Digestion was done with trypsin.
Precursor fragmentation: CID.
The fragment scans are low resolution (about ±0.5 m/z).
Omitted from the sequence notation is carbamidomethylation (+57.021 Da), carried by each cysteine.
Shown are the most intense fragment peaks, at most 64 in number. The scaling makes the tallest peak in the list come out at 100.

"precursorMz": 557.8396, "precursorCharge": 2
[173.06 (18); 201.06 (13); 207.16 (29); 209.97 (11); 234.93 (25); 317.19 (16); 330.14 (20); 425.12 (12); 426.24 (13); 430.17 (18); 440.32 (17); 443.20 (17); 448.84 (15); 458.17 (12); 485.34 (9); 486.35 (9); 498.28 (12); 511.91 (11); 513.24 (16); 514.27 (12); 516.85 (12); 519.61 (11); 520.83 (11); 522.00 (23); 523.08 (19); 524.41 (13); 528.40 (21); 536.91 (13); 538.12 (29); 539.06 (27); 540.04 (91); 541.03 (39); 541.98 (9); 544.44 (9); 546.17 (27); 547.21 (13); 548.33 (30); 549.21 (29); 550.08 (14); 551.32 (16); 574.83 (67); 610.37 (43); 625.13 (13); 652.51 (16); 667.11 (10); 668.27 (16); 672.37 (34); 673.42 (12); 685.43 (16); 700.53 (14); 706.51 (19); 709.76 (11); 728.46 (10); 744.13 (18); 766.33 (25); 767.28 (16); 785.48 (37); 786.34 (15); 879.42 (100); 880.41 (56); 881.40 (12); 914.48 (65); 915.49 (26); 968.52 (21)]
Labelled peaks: 173.06 -> a2+ | 201.06 -> b2+ | 317.19 -> y3+ | 330.14 -> b3+ | 425.12 -> b4-H2O+ | 430.17 -> y4+ | 443.20 -> b4+ | 672.37 -> y6+ | 673.42 -> y6+ M+1 | 685.43 -> b6+ | 785.48 -> y7+ | 786.34 -> y7+ M+1 | 914.48 -> y8+ | 915.49 -> y8+ M+1 | 968.52 -> b9+
Match: SLELIELGLK
Probability correct: 0.99
Modifications: none
Formula: C51H91N11O16
Theoretical neutral mass: 1113.6645 Da
Share of listed intensity explained: 24%
Cleavages seen: 6 of 9
Neutral mass: 1113.665 Da
Order not shown by the fragments: S1-L2, I5-E6, G8-L9